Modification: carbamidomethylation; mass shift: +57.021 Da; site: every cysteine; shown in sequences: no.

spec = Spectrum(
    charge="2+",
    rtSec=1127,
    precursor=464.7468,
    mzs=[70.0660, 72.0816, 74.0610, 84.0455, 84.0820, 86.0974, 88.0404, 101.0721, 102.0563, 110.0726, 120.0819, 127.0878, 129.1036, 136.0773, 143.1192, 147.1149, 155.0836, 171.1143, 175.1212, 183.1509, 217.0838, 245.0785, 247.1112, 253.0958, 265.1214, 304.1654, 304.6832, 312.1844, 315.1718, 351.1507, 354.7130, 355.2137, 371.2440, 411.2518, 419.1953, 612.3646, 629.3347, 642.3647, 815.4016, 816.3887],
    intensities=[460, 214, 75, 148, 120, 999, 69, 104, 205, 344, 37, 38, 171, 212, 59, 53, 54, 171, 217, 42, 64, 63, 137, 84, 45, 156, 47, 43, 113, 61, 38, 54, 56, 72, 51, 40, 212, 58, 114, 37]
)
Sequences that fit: {"IGEPIDER": "99%"}
Modifications: none | Theoretical neutral mass: 927.4662 Da | Matched intensity: 58% | Cleavages seen: 6 of 7 | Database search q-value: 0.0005 | Protein match: ATP synthase F(1) complex subunit beta, mitochondrial (ATP5F1B, P06576) | Protein's organism: Homo sapiens | Specificity: one end was not made by the enzyme
Assignments: {"y1": 175.1212, "y2": 304.1654, "y3": 419.1953, "y5": 629.3347, "y5 2+": 315.1718, "y7": 815.4016, "b2": 171.1143, "a2": 143.1192, "DE-CO internal": 217.0838, "DE internal": 245.0785, "immonium P": 70.0660, "immonium E-H2O": 84.0455, "immonium L/I": 86.0974, "immonium D": 88.0404, "immonium E": 102.0563}

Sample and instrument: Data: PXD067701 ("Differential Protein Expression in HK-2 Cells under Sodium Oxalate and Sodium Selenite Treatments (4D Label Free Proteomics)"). Sample origin: Homo sapiens. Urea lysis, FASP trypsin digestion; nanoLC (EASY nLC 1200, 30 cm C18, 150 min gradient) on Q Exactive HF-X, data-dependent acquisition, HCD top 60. Sample details: strain: HK-2; material: cells. Enzyme used for proteolysis: trypsin. MS2 fragmentation method: HCD.